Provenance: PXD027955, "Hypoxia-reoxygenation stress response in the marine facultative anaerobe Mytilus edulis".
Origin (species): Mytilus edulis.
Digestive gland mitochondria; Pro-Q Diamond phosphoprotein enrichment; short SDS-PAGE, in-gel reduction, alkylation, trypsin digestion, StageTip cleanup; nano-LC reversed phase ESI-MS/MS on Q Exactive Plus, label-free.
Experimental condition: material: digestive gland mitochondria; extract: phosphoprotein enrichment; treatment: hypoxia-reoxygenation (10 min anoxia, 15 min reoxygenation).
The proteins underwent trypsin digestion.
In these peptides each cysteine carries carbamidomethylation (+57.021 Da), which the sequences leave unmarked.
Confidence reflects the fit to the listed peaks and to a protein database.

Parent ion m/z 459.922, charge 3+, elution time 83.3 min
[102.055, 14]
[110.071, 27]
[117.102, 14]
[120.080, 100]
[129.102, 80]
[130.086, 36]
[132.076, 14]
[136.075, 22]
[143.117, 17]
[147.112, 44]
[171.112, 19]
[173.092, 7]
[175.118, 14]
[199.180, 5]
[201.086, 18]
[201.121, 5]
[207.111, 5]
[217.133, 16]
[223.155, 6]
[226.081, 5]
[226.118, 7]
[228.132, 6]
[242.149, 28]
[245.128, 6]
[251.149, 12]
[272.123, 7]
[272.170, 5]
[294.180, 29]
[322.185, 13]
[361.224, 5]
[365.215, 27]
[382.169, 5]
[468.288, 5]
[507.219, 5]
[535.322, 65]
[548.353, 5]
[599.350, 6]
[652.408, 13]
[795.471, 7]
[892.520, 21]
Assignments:
147.112: y1
294.180: y2
365.215: y3
535.322: y5
795.471: y7
892.520: y8
129.102: y1-H2O
130.086: y1-NH3
226.081: b2-NH3
143.117: internal IG-CO
171.112: internal IG
217.133: internal PF-CO
242.149: internal GLA
245.128: internal PF
599.350: internal PFIGLA
120.080: Imm-F
Proposed sequence: NQDKPFIGLAFK
Match probability: 0.99
Also possible: none in contention
PTMs: none; Chemical formula: C65H100N16O17; Monoisotopic mass: 1376.7452 Da; Cleavages seen: 6 of 11; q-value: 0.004; From protein: FusA (MEDL_26918, A0A8S3RVW7); Taxon: Mytilus edulis; Precursor neutral mass: 1376.744 Da